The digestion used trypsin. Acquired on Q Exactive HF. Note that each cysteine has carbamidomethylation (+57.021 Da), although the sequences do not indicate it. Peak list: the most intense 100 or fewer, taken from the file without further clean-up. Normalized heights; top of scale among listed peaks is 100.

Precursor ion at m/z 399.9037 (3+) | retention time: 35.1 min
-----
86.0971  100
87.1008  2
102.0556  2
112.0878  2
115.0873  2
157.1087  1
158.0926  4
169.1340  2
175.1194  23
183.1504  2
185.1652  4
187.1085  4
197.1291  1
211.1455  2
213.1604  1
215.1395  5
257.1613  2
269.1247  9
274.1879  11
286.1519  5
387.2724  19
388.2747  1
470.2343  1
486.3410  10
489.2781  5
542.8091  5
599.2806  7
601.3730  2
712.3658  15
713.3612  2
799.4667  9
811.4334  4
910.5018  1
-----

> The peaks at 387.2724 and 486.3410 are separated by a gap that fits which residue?
The distance between the peaks is 99.0686, which fits the residue mass of valine (V), 99.0684.

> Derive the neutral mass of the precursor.
Taking the proton mass 1.00728 off the m/z and then multiplying by 3 gives 1196.689 Da.

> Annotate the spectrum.
- y1, 175.1194
- y2, 274.1879
- y3, 387.2724
- y4, 486.3410
- y5, 601.3730
- y7, 799.4667
- y9++, 542.8091
- b6, 712.3658
- b7, 811.4334
- y1-H2O, 157.1087
- y1-NH3, 158.0926
- y2-NH3, 257.1613
- a2, 215.1395
- int(VL-CO), 185.1652
- int(VL), 213.1604
- int(ER), 286.1519
- int(RPTD), 470.2343
- imm L/I, 86.0971
- imm E, 102.0556
- imm R-NH3, 112.0878
- imm L/I M+1, 87.1008
- y3 M+1, 388.2747

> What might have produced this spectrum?
IERPTDVLVR, probability 0.99